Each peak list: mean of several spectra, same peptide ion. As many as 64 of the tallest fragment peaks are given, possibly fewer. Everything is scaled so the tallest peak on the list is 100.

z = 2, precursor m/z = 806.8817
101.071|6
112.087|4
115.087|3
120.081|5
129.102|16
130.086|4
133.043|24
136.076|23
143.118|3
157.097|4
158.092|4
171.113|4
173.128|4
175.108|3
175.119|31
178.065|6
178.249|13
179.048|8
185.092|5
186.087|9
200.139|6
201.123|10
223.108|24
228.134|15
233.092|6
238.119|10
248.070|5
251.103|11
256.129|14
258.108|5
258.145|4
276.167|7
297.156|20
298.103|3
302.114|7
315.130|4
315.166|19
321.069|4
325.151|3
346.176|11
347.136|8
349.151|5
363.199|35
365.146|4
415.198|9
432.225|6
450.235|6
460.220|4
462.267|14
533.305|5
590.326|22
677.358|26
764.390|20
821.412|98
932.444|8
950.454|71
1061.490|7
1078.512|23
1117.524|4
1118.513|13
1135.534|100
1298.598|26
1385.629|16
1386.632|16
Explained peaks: 101.071 immonium Q, 112.087 immonium R-NH3, 136.076 immonium Y, 143.118 int. GI-CO, 158.092 y1-NH3, 171.113 int. GI, 173.128 int. IS-CO, 175.119 y1, 186.087 int. GQ, 200.139 a3, 201.123 int. IS, 223.108 int. SY-CO, 228.134 b3, 233.092 int. SY-H2O, 251.103 int. SY, 258.108 int. QE, 258.145 int. GIS, 276.167 y2, 297.156 b4-H2O, 315.130 int. GQE, 315.166 b4, 346.176 y3-NH3, 349.151 int. YGQ, 363.199 y3, 460.220 b5-H2O, 462.267 y4, 533.305 y5, 590.326 y6, 677.358 y7, 764.390 y8, 821.412 y9, 932.444 y10-H2O, 950.454 y10, 1061.490 y11-NH3, 1078.512 y11, 1117.524 y12-H2O, 1118.513 y12-NH3, 1135.534 y12, 1298.598 y13, 1385.629 y14, 1386.632 y14 13C
Peptide call: GGISYGQEGSSGAVSTR
Assignment confidence: 99%
Close rivals: none
Matched intensity: 81%; Bond coverage: 14 of 16

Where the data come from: Derived from Homo sapiens. Precursor fragmentation: HCD.